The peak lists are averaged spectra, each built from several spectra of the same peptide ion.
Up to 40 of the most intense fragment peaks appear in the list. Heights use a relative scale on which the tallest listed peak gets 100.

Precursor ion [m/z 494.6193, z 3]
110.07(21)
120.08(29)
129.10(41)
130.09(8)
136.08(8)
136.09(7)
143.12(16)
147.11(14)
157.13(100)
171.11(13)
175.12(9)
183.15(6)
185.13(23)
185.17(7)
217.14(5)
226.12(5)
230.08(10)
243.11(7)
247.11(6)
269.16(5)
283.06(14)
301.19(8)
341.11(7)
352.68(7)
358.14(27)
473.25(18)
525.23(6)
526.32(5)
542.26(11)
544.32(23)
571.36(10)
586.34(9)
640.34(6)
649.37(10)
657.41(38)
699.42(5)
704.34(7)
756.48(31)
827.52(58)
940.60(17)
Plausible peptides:
- AIDNQIAVLSRPGK (0.99)
Mods: none | Molecular formula: C64H112N20O20 | Calculated mass: 1480.8362 Da | Explained intensity: 70% | Order taken from the database: A1-I2, D3-Q5, S10-R11, P12-G13
Fragment annotation:
a2: 157.13
y8: 827.52
y1-H2O: 129.10
y6: 657.41
y7: 756.48
int. DNQ: 358.14
b2: 185.13
y5: 544.32
y9: 940.60
int. AV-CO: 143.12
y1: 147.11
int. AV: 171.11
b5: 542.26
y12 2+: 649.37
int. DN: 230.08
y3: 301.19
y1-NH3: 130.09
int. NQ: 243.11
b5-NH3: 525.23

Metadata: Source species: Escherichia coli. Fragmentation method: HCD.